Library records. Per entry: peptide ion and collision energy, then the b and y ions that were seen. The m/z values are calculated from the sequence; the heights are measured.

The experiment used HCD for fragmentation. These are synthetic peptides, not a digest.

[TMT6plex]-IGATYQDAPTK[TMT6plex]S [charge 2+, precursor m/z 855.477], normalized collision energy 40
343.254	500	b1
400.276	539	b2
463.308	240	y2
471.313	500	b3
564.355	80	y3
572.361	470	b4
661.408	999	y4
732.445	789	y5
735.424	180	b5
802.956	30	b11++
847.472	150	y6
863.482	160	b6
975.531	70	y7
978.509	759	b7
1049.547	170	b8
1138.594	50	y8
1239.642	30	y9
1310.679	30	y10
1367.700	50	y11

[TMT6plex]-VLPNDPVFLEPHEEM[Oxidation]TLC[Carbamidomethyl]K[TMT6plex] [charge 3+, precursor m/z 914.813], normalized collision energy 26
329.239	110	b1
376.276	68	y1
442.323	164	b2
536.306	82	y2
646.812	55	y8++
649.390	55	y3
695.339	999	y9++
750.438	68	y4
759.860	55	y10++
768.445	465	b5
794.440	82	b12++
816.402	55	y11++
858.962	123	b13++
889.936	55	y12++
897.474	68	y5
923.483	82	b14++
964.567	192	b7
987.997	397	y14++
997.001	41	b15++
1026.516	96	y6
1047.524	27	b16++
1111.635	96	b8
1151.058	137	y17++
1155.559	82	y7
1184.082	55	b18++
1207.600	68	y18++
1224.719	68	b9
1353.762	383	b10
1389.670	219	y9
1518.713	41	y10

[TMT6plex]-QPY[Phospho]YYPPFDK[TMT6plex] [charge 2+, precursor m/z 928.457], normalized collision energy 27
358.229	999	b1
376.276	280	y1
491.303	40	y2
698.311	20	b3
735.424	40	y4
749.846	60	y9++
832.477	310	y5
861.375	40	b4
995.540	40	y6
1024.438	120	b5
1158.603	10	y7
1480.639	50	b9
1498.686	200	y9

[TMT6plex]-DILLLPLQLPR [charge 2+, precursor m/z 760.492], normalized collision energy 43
175.119	120	y1
272.172	290	y2
345.197	999	b1
385.256	80	y3
458.281	519	b2
513.314	50	y4
571.365	769	b3
626.398	20	y5
684.449	829	b4
723.451	360	y6
797.533	549	b5
836.535	160	y7
894.586	20	b6
949.619	160	y8
1007.670	40	b7
1062.703	160	y9
1135.729	10	b8
1175.787	210	y10

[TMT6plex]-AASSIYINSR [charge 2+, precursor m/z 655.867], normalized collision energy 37
175.119	549	y1
262.151	110	y2
301.207	460	b1
372.244	250	b2
376.194	100	y3
459.276	170	b3
489.278	90	y4
546.308	559	b4
652.341	150	y5
659.393	999	b5
765.425	90	y6
822.456	899	b6
852.457	140	y7
935.540	200	b7
939.489	290	y8
1010.527	440	y9
1049.583	110	b8

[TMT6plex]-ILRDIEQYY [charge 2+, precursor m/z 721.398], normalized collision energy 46
182.081	363	y1
343.254	787	b1
345.145	121	y2
364.237	999	b4++
420.779	91	b5++
456.338	545	b2
485.300	394	b6++
549.329	121	b7++
612.439	121	b3
727.466	272	b4
840.550	61	b5
969.593	272	b6
1097.652	61	b7
1099.542	61	y8

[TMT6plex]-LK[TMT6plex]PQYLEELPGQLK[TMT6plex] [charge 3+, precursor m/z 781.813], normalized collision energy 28
350.760	30	b2++
376.276	70	y1
386.250	260	y5++
442.792	40	y6++
463.315	20	b4++
489.360	50	y2
544.847	40	b5++
601.389	100	b6++
617.418	20	y3
665.910	110	b7++
674.440	50	y4
700.512	30	b2
730.432	569	b8++
771.493	749	y5
786.974	999	b9++
835.500	20	b10++
864.011	10	b11++
884.577	50	y6
928.040	30	b12++
984.582	20	b13++
1013.619	20	y7
1142.662	20	y8
1459.856	20	b8
1572.940	40	b9

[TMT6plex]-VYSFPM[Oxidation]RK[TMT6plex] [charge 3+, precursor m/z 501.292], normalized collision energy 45
266.692	140	y2++
329.239	719	b1
376.276	899	y1
492.302	699	b2
532.377	30	y2
579.334	999	b3
726.402	330	b4
1126.592	230	b7

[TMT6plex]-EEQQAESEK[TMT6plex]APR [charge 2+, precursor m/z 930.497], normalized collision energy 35
272.172	470	y2
343.209	330	y3
359.213	889	b1
488.255	979	b2
616.314	619	b3
700.467	999	y4
744.373	629	b4
751.394	420	y11++
794.915	869	b10++
815.410	480	b5
843.441	549	b11++
916.541	899	y6
944.452	599	b6
1116.621	669	y8
1372.738	629	y10
1501.781	340	y11

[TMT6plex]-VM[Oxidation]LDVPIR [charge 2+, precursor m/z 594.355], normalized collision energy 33
175.119	210	y1
329.239	110	b1
385.256	70	y3
476.274	20	b2
484.324	999	y4
589.358	10	b3
599.351	20	y5
704.385	360	b4
712.435	20	y6
803.453	110	b5
859.471	20	y7
900.506	10	b6
1013.590	30	b7

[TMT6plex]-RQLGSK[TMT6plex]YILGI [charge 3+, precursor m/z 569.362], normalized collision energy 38
132.102	294	y1
189.123	529	y2
193.639	98	b1++
257.669	98	b2++
302.207	137	y3
314.211	59	b3++
342.721	39	b4++
386.271	78	b1
468.310	39	y6++
564.866	333	b6++
627.414	20	b3
646.398	999	b7++
702.940	862	b8++
759.482	235	b9++
771.467	20	b5
787.993	196	b10++
1079.666	20	y8
1192.750	20	y9

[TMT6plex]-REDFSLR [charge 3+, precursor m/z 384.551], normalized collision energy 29
175.119	240	y1
193.639	50	b1++
258.161	60	b2++
288.203	120	y2
315.674	999	b3++
375.235	330	y3
389.208	50	b4++
432.724	240	b5++
489.266	100	b6++
522.303	450	y4
637.330	50	y5
766.373	30	y6
864.441	30	b5

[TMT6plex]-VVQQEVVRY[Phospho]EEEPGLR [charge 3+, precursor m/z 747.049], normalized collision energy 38
175.119	440	y1
288.203	50	y2
329.239	260	b1
345.224	30	y3
428.307	190	b2
442.277	999	y4
556.366	170	b3
571.320	140	y5
584.356	70	b8++
614.772	20	y9++
664.306	30	y10++
684.424	110	b4
700.362	70	y6
705.871	20	b9++
713.840	70	y11++
770.392	70	b10++
813.467	200	b5
829.405	40	y7
834.913	140	b11++
899.435	210	b12++
912.535	90	b6
947.961	20	b13++
955.954	40	y15++
976.472	50	b14++
1011.604	30	b7
1033.014	50	b15++
1072.435	40	y8